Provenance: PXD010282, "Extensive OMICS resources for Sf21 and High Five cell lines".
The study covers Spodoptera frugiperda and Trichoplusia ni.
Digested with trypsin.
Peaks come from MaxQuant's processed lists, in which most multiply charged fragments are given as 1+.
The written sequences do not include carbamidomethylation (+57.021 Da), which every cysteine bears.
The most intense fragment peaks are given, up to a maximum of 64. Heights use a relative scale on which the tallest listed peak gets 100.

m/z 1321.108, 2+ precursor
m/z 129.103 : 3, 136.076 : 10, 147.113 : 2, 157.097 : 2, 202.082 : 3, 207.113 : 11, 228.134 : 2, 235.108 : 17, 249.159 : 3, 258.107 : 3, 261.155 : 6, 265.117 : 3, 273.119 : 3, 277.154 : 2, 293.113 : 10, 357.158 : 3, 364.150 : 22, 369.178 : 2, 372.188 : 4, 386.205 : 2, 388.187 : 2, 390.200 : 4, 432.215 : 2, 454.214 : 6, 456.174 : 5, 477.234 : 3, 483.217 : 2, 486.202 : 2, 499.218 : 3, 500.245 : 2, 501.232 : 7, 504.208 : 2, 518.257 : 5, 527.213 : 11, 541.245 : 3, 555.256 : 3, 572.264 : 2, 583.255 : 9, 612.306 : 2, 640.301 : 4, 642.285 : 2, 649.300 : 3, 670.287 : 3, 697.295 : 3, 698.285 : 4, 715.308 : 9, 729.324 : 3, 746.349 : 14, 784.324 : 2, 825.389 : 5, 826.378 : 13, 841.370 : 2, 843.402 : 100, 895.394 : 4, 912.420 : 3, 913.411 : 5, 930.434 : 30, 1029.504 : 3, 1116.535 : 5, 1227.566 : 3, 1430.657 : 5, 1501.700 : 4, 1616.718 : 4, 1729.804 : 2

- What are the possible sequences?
  AYEYINSALDAGEQSVSPPMQENK
Certainty: 99%

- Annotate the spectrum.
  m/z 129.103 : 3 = y1-H2O, 136.076 : 10 = immonium Y, 147.113 : 2 = y1, 157.097 : 2 = n/a, 202.082 : 3 = int(NS), 207.113 : 11 = a2, 228.134 : 2 = int(IN), 235.108 : 17 = b2, 249.159 : 3 = int(YI-CO), 258.107 : 3 = int(EQ), 261.155 : 6 = y2, 265.117 : 3 = int(YE-CO), 273.119 : 3 = int(NSA), 277.154 : 2 = int(YI), 293.113 : 10 = int(YE), 357.158 : 3 = int(PMQ), 364.150 : 22 = b3, 369.178 : 2 = n/a, 372.188 : 4 = y3-H2O, 386.205 : 2 = int(INSA), 388.187 : 2 = n/a, 390.200 : 4 = y3, 432.215 : 2 = n/a, 454.214 : 6 = int(PPMQ), 456.174 : 5 = int(YEY), 477.234 : 3 = n/a, 483.217 : 2 = n/a, 486.202 : 2 = int(PMQE), 499.218 : 3 = a4, 500.245 : 2 = y4-H2O, 501.232 : 7 = y4-NH3, 504.208 : 2 = n/a, 518.257 : 5 = y4, 527.213 : 11 = b4, 541.245 : 3 = n/a, 555.256 : 3 = n/a, 572.264 : 2 = n/a, 583.255 : 9 = int(PPMQE), 612.306 : 2 = a5, 640.301 : 4 = b5, 642.285 : 2 = n/a, 649.300 : 3 = y5, 670.287 : 3 = n/a, 697.295 : 3 = int(PPMQEN), 698.285 : 4 = n/a, 715.308 : 9 = n/a, 729.324 : 3 = y6-NH3, 746.349 : 14 = y6, 784.324 : 2 = n/a, 825.389 : 5 = y7-H2O, 826.378 : 13 = y7-NH3, 841.370 : 2 = b7, 843.402 : 100 = y7, 895.394 : 4 = n/a, 912.420 : 3 = n/a, 913.411 : 5 = y8-NH3, 930.434 : 30 = y8, 1029.504 : 3 = y9, 1116.535 : 5 = y10, 1227.566 : 3 = y11-NH3, 1430.657 : 5 = y13, 1501.700 : 4 = y14, 1616.718 : 4 = y15, 1729.804 : 2 = y16

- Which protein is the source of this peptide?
  MICOS complex subunit MIC13 (LOC118268096, A0A9R0D2Y1, Spodoptera frugiperda), residues 98 to 121.

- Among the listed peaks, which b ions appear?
  b2, b3, b4, b5 and b7.

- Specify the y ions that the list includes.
  y1, y2, y3, y4, y5, y6, y7, y8, y9, y10, y13, y14, y15 and y16.